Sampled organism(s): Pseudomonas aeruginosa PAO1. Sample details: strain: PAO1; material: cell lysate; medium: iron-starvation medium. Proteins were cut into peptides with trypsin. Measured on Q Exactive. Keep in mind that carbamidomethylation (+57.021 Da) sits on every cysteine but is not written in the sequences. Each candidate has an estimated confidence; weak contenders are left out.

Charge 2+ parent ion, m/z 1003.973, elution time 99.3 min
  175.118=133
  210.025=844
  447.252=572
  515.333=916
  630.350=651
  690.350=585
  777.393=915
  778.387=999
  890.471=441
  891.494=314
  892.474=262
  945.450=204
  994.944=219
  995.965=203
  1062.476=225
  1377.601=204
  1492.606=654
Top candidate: AANELERYDEADDLLNR [0.90]
Mods: none; Molecular formula: C83H131N25O33; Share of listed intensity explained: 38%; Bond coverage: 4 of 16; Protein: HemY N-terminal domain-containing protein (PA5257, Q9HTT8); Species: Pseudomonas aeruginosa; Measured neutral mass: 2005.931 Da
Fragment matches: 175.118 is y1, 515.333 is y4, 630.350 is y5, 945.450 is y8, 1062.476 is b9, 1377.601 is b12, 1492.606 is b13, 994.944 is precursor-H2O++